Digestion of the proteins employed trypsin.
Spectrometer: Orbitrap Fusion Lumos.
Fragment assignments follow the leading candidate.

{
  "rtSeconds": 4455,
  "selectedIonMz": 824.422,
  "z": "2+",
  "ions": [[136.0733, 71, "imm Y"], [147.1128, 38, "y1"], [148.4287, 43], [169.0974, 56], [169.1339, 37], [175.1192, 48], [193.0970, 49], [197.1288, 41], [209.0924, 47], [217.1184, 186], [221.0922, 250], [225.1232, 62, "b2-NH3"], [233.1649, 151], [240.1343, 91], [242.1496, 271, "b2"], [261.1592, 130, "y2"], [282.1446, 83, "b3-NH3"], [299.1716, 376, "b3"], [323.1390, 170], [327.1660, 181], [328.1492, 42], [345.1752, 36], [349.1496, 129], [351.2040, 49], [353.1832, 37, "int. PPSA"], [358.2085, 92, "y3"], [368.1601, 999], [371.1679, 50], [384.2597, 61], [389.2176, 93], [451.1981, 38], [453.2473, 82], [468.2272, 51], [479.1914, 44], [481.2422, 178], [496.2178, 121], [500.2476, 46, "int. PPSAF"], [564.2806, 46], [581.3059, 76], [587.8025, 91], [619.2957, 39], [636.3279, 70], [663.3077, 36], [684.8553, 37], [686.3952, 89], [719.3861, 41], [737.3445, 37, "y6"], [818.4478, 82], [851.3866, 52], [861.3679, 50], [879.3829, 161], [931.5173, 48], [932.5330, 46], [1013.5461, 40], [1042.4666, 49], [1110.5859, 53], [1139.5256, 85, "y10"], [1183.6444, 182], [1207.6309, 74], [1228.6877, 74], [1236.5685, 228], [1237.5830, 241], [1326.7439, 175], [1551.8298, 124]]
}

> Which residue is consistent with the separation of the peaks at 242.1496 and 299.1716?
The gap comes to 57.0220. The residue that fits is glycine (G), residue mass 57.0215.

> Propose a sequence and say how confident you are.
LQGIPPSAFYSEPNK (99%)

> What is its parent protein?
kynurenine--oxoglutarate transaminase (g.38060, A0A1B6FZW8, Cuerna arida), residues 182 to 196; it is shared, with other genes numbering 1.

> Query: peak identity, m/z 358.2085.
m/z 358.2085 is labelled y3, which refers to the last 3 residues (PNK), charge 1+.

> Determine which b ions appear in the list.
b2 and b3.